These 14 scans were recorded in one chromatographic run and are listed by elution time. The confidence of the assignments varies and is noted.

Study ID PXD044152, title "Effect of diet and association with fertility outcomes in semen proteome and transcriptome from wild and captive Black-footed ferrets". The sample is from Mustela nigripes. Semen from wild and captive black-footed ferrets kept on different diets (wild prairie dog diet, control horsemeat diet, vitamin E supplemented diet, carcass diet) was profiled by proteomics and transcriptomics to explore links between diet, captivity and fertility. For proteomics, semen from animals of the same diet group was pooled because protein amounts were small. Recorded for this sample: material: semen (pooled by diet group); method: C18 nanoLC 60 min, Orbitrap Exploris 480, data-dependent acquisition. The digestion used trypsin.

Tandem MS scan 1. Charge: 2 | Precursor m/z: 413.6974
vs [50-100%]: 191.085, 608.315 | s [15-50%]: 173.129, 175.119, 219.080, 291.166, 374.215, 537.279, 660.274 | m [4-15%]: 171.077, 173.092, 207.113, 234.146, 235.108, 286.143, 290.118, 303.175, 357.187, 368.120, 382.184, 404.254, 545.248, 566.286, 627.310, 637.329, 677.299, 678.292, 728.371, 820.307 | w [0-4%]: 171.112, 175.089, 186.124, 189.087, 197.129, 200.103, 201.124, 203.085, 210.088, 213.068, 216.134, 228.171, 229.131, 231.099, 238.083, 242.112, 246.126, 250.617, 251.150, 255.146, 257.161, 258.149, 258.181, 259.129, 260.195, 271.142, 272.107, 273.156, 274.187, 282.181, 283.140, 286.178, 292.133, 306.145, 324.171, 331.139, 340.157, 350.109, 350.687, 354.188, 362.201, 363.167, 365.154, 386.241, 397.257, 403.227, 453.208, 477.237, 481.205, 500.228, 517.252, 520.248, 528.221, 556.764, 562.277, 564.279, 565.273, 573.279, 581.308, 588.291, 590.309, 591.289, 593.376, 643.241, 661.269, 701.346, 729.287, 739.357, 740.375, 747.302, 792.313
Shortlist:
- SMAYAGAR, 0.99
Formula: C34H55N11O11S
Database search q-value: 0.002
Fragment matches:
* 175.089 = internal-MA-CO
* 175.119 = y1
* 191.085 = a2
* 200.103 = internal-AGA
* 203.085 = internal-MA
* 207.113 = internal-AY-CO
* 219.080 = b2
* 229.131 = y2-NH3
* 235.108 = internal-AY
* 272.107 = b3-H2O
* 290.118 = b3
* 303.175 = y3
* 306.145 = internal-AYA
* 357.187 = y4-NH3
* 363.167 = internal-AYAG
* 374.215 = y4
* 520.248 = y5-NH3
* 537.279 = y5
* 591.289 = y6-NH3
* 608.315 = y6
* 739.357 = y7

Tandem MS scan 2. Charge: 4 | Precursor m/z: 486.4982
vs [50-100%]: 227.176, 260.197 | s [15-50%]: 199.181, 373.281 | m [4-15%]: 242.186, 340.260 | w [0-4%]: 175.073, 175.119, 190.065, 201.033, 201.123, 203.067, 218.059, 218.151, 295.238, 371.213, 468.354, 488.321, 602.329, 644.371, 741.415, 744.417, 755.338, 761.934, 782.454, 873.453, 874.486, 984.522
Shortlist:
- GC[Carbamidomethyl]SDASERPIKPPLSEAK with an M+1 precursor, 0.90
Formula: C81H136N24O29S
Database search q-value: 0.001
Fragment matches:
* 190.065 = a2
* 201.123 = y2-NH3
* 218.059 = b2
* 218.151 = y2
* 371.213 = y7^2
* 644.371 = y6
* 741.415 = y7
* 761.934 = y14^2

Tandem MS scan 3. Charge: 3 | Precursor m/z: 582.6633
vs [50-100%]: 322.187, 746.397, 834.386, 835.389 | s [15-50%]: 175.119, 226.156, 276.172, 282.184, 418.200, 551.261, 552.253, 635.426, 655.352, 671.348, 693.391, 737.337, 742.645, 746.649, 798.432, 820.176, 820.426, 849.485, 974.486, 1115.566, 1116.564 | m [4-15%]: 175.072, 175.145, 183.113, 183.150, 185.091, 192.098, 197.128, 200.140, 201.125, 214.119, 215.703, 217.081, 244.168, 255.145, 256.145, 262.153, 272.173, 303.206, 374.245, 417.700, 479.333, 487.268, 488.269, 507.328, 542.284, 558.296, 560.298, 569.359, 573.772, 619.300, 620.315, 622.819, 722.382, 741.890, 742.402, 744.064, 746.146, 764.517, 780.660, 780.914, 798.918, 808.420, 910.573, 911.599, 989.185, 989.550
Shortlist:
- FKKPKPALPWNDFR with an M+2 precursor, 0.99
Formula: C85H126N22O18
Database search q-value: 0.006
Fragment matches:
* 175.119 = y1
* 276.172 = b2
* 282.184 = internal-PAL
* 322.187 = y2
* 417.700 = y6^2
* 418.200 = y6^2+i
* 507.328 = internal-PKPAL
* 551.261 = y4
* 737.337 = y5
* 834.386 = y6
* 835.389 = y6+i
* 1115.566 = y9
* 1116.564 = y9+i

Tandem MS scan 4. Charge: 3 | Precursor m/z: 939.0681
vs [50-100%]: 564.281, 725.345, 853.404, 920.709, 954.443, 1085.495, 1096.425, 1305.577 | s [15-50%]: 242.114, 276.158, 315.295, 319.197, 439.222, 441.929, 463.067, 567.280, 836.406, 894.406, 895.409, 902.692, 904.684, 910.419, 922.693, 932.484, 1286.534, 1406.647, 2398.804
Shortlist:
- GKDTFEEEC[Carbamidomethyl]PGSATGYMTQSAQYEK with an M+1 precursor, 0.90
Formula: C118H176N30O46S2
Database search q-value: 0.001
Fragment matches:
* 242.114 = internal-PGS
* 276.158 = y2
* 439.222 = y3
* 567.280 = y4
* 725.345 = y6
* 853.404 = y7
* 954.443 = y8
* 1085.495 = y9
* 1096.425 = b9
* 1305.577 = y11
* 1406.647 = y12

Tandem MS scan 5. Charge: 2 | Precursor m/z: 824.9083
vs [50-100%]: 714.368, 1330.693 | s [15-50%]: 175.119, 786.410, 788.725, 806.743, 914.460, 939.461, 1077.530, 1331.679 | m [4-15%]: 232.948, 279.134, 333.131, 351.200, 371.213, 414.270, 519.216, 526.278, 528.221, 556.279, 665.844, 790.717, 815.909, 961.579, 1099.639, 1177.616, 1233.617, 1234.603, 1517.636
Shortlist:
- YGPPGVYQPGQITDR with an M+1 precursor, 0.99
Formula: C74H110N20O23
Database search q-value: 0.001
Fragment matches:
* 175.119 = y1
* 351.200 = internal-PPGV
* 665.844 = y12^2
* 714.368 = y13^2
* 786.410 = y7
* 815.909 = p-NH3^2
* 914.460 = y8
* 1077.530 = y9
* 1233.617 = y11
* 1330.693 = y12

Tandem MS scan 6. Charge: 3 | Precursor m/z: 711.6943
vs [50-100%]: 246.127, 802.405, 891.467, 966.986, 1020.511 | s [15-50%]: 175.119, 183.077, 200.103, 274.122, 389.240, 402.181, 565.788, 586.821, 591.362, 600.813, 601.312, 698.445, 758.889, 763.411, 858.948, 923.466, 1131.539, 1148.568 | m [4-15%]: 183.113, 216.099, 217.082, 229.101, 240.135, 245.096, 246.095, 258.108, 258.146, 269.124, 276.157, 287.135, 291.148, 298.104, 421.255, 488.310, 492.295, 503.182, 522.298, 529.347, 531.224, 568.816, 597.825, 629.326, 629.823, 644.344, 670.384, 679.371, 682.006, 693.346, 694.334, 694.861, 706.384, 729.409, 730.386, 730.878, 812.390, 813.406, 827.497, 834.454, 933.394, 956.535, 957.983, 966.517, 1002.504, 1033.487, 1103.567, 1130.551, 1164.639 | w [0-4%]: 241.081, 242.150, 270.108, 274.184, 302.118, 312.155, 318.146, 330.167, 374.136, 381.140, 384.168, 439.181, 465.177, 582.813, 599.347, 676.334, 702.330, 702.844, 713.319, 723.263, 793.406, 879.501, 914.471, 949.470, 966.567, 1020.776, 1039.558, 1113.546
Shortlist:
- AQSELSGATDEASRAEIQIR with an M+1 precursor, 0.99
Formula: C86H146N28O35
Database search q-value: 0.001
Fragment matches:
* 175.119 = y1
* 183.077 = b2-NH3
* 200.103 = b2
* 216.099 = internal-SGA
* 240.135 = internal-LSG-H2O
* 258.146 = internal-LSG
* 269.124 = b3-H2O
* 270.108 = b3-NH3
* 287.135 = b3
* 312.155 = internal-SEL-H2O
* 330.167 = internal-SEL
* 522.298 = y9^2
* 529.347 = y4
* 586.821 = y10^2
* 644.344 = y11^2
* 694.861 = y12^2
* 702.330 = b14^2
* 730.386 = y13^2
* 758.889 = y14^2
* 793.406 = y15-H2O^2
* 802.405 = y15^2
* 858.948 = y16^2
* 914.471 = y17-H2O^2
* 923.466 = y17^2
* 957.983 = y18-H2O^2
* 966.986 = y18^2

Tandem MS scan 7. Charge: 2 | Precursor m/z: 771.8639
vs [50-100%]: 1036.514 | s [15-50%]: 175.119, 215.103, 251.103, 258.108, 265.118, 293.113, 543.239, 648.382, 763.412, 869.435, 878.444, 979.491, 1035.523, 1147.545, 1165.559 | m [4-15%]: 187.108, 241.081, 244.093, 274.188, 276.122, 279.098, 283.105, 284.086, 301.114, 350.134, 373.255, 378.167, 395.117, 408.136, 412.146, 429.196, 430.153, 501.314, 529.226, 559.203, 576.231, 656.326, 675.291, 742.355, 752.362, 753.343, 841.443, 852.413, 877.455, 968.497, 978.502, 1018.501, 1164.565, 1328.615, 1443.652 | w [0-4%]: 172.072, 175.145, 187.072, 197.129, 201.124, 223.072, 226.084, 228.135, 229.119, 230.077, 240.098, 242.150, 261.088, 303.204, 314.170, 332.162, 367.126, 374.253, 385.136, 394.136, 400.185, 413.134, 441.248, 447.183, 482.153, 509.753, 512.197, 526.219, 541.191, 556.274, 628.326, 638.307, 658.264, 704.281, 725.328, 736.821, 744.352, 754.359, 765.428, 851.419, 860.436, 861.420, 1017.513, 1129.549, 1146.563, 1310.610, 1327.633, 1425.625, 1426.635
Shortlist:
- VDYEGTNDFQVVR with an M+1 precursor, 0.98
Formula: C67H100N18O24
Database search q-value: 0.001
Fragment matches:
* 175.119 = y1
* 187.108 = a2
* 215.103 = b2
* 274.188 = y2
* 350.134 = internal-YEG
* 373.255 = y3
* 378.167 = b3
* 501.314 = y4
* 509.753 = y9-NH3^2
* 648.382 = y5
* 763.412 = y6
* 860.436 = y7-NH3
* 877.455 = y7
* 978.502 = y8
* 1017.513 = y9-H2O
* 1018.501 = y9-NH3
* 1035.523 = y9
* 1146.563 = y10-H2O
* 1147.545 = y10-NH3
* 1164.565 = y10
* 1165.559 = y10+i
* 1310.610 = y11-NH3
* 1327.633 = y11
* 1425.625 = y12-NH3
* 1426.635 = y12-NH3+i

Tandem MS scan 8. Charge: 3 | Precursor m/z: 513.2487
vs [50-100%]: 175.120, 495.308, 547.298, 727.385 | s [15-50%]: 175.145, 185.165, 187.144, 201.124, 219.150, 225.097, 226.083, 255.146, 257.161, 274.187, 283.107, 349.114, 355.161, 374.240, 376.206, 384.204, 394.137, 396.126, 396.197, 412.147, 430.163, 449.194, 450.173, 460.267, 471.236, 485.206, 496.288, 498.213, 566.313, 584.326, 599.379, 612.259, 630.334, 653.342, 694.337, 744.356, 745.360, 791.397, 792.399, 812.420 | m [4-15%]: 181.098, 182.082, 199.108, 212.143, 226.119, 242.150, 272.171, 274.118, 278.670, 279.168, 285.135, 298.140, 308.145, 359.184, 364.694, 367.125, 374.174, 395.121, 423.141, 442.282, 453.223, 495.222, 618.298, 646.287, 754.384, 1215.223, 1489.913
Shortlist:
- VFHSLC[Carbamidomethyl]PM[Oxidation]SWVR with an M+3 precursor, 0.99
Formula: C69H103N19O17S2
Fragment matches:
* 175.120 = y1
* 219.150 = a2
* 257.161 = y2-NH3
* 274.187 = y2
* 384.204 = b3
* 396.197 = y6^2
* 453.223 = b4-H2O
* 460.267 = y3
* 471.236 = b4
* 498.213 = internal-HSLC[Carbamidomethyl]
* 547.298 = y4
* 566.313 = b5-H2O
* 584.326 = b5
* 630.334 = y5-CH4SO
* 694.337 = y5
* 744.356 = b6
* 745.360 = b6+i
* 791.397 = y6
* 792.399 = y6+i

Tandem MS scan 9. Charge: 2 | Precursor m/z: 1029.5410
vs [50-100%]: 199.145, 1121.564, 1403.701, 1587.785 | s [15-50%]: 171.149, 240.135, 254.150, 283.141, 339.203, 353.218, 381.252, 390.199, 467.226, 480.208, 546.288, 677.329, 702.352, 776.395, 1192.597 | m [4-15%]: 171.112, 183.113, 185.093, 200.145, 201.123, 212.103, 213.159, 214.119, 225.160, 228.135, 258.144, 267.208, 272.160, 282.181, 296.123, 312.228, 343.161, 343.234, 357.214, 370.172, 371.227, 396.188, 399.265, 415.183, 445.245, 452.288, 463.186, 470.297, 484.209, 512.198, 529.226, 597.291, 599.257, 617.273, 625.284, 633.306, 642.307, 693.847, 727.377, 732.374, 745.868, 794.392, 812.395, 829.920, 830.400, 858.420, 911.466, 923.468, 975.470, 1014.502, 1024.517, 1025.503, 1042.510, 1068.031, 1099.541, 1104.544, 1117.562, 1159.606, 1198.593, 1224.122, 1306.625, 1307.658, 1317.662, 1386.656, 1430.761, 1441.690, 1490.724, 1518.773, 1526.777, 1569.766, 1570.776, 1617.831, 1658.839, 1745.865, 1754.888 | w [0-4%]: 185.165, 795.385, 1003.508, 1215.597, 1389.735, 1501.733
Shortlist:
- VVISAPSPNAPTFVMGVNEK with an M+1 precursor, 0.99
Formula: C92H149N23O28S
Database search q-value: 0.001
Fragment matches:
* 171.149 = a2
* 183.113 = internal-IS-H2O
* 185.093 = internal-PS
* 185.165 = internal-VI-CO
* 199.145 = b2
* 200.145 = b2+i
* 201.123 = internal-IS
* 212.103 = internal-PN
* 213.159 = internal-VI
* 214.119 = internal-VN
* 254.150 = internal-ISA-H2O
* 258.144 = y2-H2O
* 272.160 = internal-ISA
* 283.141 = internal-PNA
* 312.228 = b3
* 343.161 = internal-VNE
* 370.172 = internal-SPNA
* 371.227 = internal-VISA
* 381.252 = b4-H2O
* 390.199 = y3
* 396.188 = internal-PSPN
* 399.265 = b4
* 445.245 = internal-PTFV
* 452.288 = b5-H2O
* 467.226 = internal-PSPNA
* 470.297 = b5
* 546.288 = y5
* 633.306 = internal-PTFVMG
* 677.329 = y6
* 693.847 = y13-NH3^2
* 702.352 = y13^2
* 745.868 = y14^2
* 776.395 = y7
* 794.392 = y15^2
* 829.920 = y16^2
* 923.468 = y8
* 1024.517 = y9
* 1104.544 = y10-NH3
* 1121.564 = y10
* 1192.597 = y11
* 1386.656 = y13-NH3
* 1403.701 = y13
* 1490.724 = y14
* 1569.766 = y15-H2O
* 1570.776 = y15-NH3
* 1587.785 = y15
* 1658.839 = y16
* 1745.865 = y17

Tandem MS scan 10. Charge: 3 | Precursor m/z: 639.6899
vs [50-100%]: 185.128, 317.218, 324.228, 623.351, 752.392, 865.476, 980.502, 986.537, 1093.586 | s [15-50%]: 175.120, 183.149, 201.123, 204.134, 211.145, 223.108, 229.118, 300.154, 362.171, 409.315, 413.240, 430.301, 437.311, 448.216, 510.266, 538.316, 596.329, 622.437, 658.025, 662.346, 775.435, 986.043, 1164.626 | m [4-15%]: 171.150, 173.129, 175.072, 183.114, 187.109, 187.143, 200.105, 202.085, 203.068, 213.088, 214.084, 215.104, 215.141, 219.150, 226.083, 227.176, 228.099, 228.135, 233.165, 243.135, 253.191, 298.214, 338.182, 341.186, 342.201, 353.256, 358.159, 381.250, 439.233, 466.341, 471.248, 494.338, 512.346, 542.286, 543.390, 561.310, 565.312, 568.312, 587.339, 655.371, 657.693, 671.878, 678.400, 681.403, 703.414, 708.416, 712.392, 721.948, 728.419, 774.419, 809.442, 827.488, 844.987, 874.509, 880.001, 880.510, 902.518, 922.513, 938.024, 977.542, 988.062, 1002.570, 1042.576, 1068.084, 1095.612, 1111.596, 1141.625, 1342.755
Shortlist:
- VDFVLPDKQVITLGSER with an M+1 precursor, 0.99
Formula: C86H142N22O27
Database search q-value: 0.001
Fragment matches:
* 175.120 = y1
* 187.109 = a2
* 215.104 = b2
* 362.171 = b3
* 448.216 = y4
* 561.310 = y5
* 623.351 = y11^2
* 662.346 = y6
* 671.878 = y12^2
* 678.400 = b12^2
* 728.419 = y13^2
* 775.435 = y7
* 874.509 = y8
* 1002.570 = y9
* 1042.576 = b9
* 1141.625 = b10
* 1342.755 = y12

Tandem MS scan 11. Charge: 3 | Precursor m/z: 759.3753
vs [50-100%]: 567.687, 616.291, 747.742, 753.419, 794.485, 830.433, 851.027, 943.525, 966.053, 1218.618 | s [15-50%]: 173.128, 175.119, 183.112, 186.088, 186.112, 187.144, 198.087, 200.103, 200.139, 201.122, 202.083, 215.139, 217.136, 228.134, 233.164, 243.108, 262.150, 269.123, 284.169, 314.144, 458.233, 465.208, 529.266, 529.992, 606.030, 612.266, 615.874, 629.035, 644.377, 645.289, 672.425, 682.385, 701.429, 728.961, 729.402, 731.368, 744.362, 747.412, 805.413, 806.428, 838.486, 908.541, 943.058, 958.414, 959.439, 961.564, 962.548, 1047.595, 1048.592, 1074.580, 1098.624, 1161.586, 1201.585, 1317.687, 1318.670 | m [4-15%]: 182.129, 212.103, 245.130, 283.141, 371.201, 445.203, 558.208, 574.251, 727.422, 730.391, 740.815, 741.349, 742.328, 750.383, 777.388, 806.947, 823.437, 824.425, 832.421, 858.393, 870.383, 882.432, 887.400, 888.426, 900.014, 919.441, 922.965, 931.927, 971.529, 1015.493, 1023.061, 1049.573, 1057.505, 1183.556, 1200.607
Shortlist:
- AGANPAFEEAVGSMITLSASSHK with an M+1 precursor, 0.99
Formula: C97H155N27O34S
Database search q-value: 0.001
Fragment matches:
* 200.103 = b3
* 228.134 = internal-AVG
* 243.108 = internal-GAN
* 283.141 = internal-ANP
* 284.169 = y2
* 314.144 = b4
* 371.201 = y3
* 458.233 = y4
* 465.208 = b6-NH3
* 529.266 = y5
* 574.251 = internal-PAFEE
* 612.266 = b7-NH3
* 645.289 = internal-PAFEEA
* 729.402 = y7
* 750.383 = y15-H2O^2
* 830.433 = y8
* 887.400 = b9
* 888.426 = y17-H2O^2
* 943.525 = y9
* 958.414 = b10
* 1057.505 = b11
* 1074.580 = y10
* 1161.586 = y11
* 1183.556 = b13-H2O
* 1200.607 = y12-H2O
* 1201.585 = y12-NH3
* 1218.618 = y12
* 1317.687 = y13

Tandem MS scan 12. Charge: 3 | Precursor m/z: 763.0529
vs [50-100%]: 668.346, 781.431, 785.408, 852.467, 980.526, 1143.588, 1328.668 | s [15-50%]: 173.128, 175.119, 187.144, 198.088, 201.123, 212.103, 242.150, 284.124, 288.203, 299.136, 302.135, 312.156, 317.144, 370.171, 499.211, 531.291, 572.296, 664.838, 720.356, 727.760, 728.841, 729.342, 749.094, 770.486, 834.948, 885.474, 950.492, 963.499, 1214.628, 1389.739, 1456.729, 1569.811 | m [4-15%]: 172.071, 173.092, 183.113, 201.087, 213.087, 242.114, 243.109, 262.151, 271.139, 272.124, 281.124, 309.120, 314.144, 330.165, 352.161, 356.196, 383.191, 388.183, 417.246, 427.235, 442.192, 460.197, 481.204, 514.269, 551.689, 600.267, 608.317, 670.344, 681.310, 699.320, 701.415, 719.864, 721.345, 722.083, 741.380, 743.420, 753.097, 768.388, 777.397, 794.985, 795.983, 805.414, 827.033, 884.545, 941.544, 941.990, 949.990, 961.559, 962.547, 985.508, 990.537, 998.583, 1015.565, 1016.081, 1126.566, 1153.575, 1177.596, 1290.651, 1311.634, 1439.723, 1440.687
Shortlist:
- GTGTAETVLQNAYQAIHNELR with an M+1 precursor, 0.99
Formula: C97H156N30O34
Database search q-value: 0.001
Fragment matches:
* 173.092 = internal-TA
* 173.128 = internal-TV-CO
* 175.119 = y1
* 183.113 = internal-TV-H2O
* 198.088 = b3-H2O
* 201.087 = internal-AE
* 201.123 = internal-TV
* 242.150 = internal-LQ
* 243.109 = internal-QN
* 284.124 = internal-TAE-H2O
* 288.203 = y2
* 299.136 = b4-H2O
* 302.135 = internal-TAE
* 312.156 = internal-ETV-H2O
* 314.144 = internal-QNA
* 317.144 = b4
* 330.165 = internal-ETV
* 370.171 = b5-H2O
* 388.183 = b5
* 417.246 = y3
* 499.211 = b6-H2O
* 531.291 = y4
* 572.296 = y9^2
* 600.267 = b7-H2O
* 664.838 = y11^2
* 668.346 = y5
* 719.864 = y12-H2O^2
* 720.356 = y12-NH3^2
* 781.431 = y6
* 785.408 = y13^2
* 834.948 = y14^2
* 852.467 = y7
* 885.474 = y15^2
* 949.990 = y16^2
* 950.492 = y16^2+i
* 963.499 = y8-NH3
* 980.526 = y8
* 985.508 = y17^2
* 1126.566 = y9-NH3
* 1143.588 = y9
* 1214.628 = y10
* 1311.634 = y11-NH3
* 1328.668 = y11
* 1456.729 = y12
* 1569.811 = y13

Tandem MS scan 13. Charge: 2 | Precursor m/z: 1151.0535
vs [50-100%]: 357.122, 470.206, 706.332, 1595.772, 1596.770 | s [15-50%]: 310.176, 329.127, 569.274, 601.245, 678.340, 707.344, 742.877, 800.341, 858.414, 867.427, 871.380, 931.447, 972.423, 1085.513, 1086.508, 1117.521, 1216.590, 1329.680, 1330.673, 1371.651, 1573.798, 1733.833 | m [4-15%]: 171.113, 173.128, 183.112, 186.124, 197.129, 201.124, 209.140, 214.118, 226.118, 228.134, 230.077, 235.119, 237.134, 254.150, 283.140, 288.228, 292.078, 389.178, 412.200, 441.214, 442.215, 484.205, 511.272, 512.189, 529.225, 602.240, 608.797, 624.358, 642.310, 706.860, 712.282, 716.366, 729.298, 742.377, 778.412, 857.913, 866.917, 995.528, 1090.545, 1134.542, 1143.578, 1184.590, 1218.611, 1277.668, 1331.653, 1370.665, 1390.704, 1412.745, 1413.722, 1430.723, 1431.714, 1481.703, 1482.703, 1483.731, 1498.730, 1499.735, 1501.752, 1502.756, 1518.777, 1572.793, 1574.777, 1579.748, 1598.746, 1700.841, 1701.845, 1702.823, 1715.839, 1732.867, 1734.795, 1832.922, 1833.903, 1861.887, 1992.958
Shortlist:
- C[Pyro-carbamidomethyl]GGVLVHPQWVLTAAQC[Carbamidomethyl]MYK, 0.70
Fragment matches:
* 209.140 = internal-VH-CO
* 214.118 = internal-GGV
* 226.118 = internal-PQ
* 235.119 = internal-HP
* 237.134 = internal-VH
* 292.078 = internal-C[Carbamidomethyl]M
* 310.176 = y2
* 329.127 = a4
* 357.122 = b4
* 412.200 = internal-PQW
* 441.214 = y3
* 470.206 = b5
* 569.274 = b6
* 601.245 = y4
* 608.797 = b11^2
* 678.340 = a7
* 706.332 = b7
* 706.860 = b13-H2O^2
* 707.344 = b13-NH3^2
* 712.282 = y5-NH3
* 729.298 = y5
* 742.377 = b14-H2O^2
* 742.877 = b14-NH3^2
* 800.341 = y6
* 857.913 = y14-H2O^2
* 858.414 = y14-NH3^2
* 866.917 = y14^2
* 871.380 = y7
* 931.447 = b9
* 972.423 = y8
* 1085.513 = y9
* 1086.508 = y9+i
* 1117.521 = b10
* 1184.590 = y10
* 1216.590 = b11
* 1329.680 = b12
* 1330.673 = b12+i
* 1370.665 = y11
* 1430.723 = b13
* 1431.714 = b13+i
* 1481.703 = y12-NH3
* 1482.703 = y12-NH3+i
* 1483.731 = b14-H2O
* 1498.730 = y12
* 1499.735 = y12+i
* 1501.752 = b14
* 1502.756 = b14+i
* 1572.793 = b15
* 1573.798 = b15+i
* 1595.772 = y13
* 1596.770 = y13+i
* 1700.841 = b16
* 1701.845 = b16+i

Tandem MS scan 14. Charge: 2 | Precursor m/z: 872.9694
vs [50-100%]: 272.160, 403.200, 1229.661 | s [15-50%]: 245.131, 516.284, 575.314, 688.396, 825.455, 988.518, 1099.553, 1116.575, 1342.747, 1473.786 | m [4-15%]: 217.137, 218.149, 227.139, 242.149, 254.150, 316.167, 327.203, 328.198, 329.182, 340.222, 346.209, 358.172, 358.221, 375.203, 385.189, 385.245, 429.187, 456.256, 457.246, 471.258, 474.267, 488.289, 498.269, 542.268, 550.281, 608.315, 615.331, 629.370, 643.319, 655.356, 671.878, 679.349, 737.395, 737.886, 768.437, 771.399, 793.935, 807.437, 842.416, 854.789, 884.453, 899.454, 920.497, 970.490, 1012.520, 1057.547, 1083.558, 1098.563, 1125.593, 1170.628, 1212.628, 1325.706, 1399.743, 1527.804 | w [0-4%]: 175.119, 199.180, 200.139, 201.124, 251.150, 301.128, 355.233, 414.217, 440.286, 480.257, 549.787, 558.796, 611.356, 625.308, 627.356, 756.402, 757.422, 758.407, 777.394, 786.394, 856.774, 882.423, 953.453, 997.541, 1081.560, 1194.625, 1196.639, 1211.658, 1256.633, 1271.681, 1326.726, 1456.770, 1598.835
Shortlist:
- SALMLIQYHLTQQAK, 0.99
Formula: C78H129N21O22S
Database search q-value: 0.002
Fragment matches:
* 200.139 = y2-H2O
* 201.124 = y2-NH3
* 217.137 = internal-LM-CO
* 218.149 = y2
* 242.149 = internal-IQ
* 245.131 = internal-LM
* 251.150 = internal-HL
* 254.150 = b3-H2O
* 272.160 = b3
* 301.128 = internal-YH
* 316.167 = internal-ALM
* 328.198 = y3-H2O
* 329.182 = y3-NH3
* 346.209 = y3
* 355.233 = internal-LIQ
* 358.172 = internal-TQQ
* 375.203 = a4
* 385.189 = b4-H2O
* 403.200 = b4
* 429.187 = internal-QYH
* 456.256 = y4-H2O
* 471.258 = internal-LTQQ
* 474.267 = y4
* 480.257 = internal-HLTQ
* 488.289 = a5
* 498.269 = b5-H2O
* 516.284 = b5
* 542.268 = internal-IQYH
* 549.787 = y9-H2O^2
* 550.281 = y9-NH3^2
* 558.796 = y9^2
* 575.314 = y5
* 611.356 = b6-H2O
* 615.331 = y10^2
* 629.370 = b6
* 671.878 = y11^2
* 688.396 = y6
* 737.395 = y12^2
* 757.422 = b7
* 793.935 = y13^2
* 807.437 = y7-H2O
* 825.455 = y7
* 920.497 = b8
* 988.518 = y8
* 1057.547 = b9
* 1098.563 = y9-H2O
* 1099.553 = y9-NH3
* 1116.575 = y9
* 1170.628 = b10
* 1211.658 = y10-H2O
* 1212.628 = y10-NH3
* 1229.661 = y10
* 1271.681 = b11
* 1325.706 = y11-NH3
* 1342.747 = y11
* 1399.743 = b12
* 1456.770 = y12-NH3
* 1473.786 = y12
* 1527.804 = b13
* 1598.835 = b14